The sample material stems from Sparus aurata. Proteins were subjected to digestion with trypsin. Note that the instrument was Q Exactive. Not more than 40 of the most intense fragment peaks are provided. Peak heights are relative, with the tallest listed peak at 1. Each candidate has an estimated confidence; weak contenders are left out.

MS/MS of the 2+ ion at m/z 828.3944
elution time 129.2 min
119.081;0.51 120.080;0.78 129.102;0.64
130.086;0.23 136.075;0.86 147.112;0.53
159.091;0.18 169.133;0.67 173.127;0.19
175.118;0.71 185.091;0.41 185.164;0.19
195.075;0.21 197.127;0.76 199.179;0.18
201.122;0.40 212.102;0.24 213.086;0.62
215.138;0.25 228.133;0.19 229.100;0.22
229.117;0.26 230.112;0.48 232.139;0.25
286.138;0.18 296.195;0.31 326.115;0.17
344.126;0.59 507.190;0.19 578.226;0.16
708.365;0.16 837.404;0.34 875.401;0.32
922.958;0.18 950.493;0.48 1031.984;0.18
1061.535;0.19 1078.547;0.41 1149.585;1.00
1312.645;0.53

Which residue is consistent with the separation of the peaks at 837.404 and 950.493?
Observed difference: 113.089. Matching residue: leucine or isoleucine (L/I). Residue mass: 113.084.

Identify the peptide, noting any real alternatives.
{"DPMYAQLEEQYLR": 0.99}

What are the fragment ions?
136.08 = immonium Y; 175.12 = y1; 185.09 = a2; 195.08 = b2-H2O; 213.09 = b2; 229.10 = int(PM); 326.12 = b3-H2O; 344.13 = b3; 507.19 = b4; 578.23 = b5; 708.37 = y5; 837.40 = y6; 950.49 = y7; 1078.55 = y8; 1149.59 = y9; 1312.65 = y10

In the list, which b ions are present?
b2, b3, b4 and b5.

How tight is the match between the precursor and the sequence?
Against the calculated m/z of 828.3903, the error is +4.9 ppm.